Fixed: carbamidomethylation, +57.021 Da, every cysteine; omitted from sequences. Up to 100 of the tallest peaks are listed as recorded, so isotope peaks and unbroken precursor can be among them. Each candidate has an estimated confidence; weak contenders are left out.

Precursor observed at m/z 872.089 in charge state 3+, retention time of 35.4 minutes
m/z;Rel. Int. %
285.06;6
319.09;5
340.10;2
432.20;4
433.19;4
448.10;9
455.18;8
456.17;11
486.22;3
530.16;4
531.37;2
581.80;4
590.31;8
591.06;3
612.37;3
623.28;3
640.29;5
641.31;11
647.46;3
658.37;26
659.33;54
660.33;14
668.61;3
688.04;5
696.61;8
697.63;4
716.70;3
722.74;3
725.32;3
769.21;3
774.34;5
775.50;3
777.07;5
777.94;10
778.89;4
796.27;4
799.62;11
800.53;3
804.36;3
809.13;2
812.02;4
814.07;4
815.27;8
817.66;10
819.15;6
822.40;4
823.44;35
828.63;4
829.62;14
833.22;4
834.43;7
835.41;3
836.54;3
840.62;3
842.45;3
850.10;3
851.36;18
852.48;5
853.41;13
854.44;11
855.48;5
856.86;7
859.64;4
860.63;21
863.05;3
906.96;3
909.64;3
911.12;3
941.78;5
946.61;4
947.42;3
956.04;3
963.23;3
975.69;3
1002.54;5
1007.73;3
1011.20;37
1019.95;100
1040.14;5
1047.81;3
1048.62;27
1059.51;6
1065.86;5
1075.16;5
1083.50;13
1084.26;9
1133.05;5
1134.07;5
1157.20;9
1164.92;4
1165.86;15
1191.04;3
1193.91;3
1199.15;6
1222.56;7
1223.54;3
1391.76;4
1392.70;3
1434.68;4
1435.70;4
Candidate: none found

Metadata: The sample is from Mus musculus. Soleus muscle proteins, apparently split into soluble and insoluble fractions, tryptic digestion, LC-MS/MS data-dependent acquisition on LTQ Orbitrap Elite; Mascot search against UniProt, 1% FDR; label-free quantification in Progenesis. Protein digestion was performed with trypsin. Measured on LTQ Orbitrap Elite (CID). Fragments were measured at unit resolution, so match them within 0.5 m/z.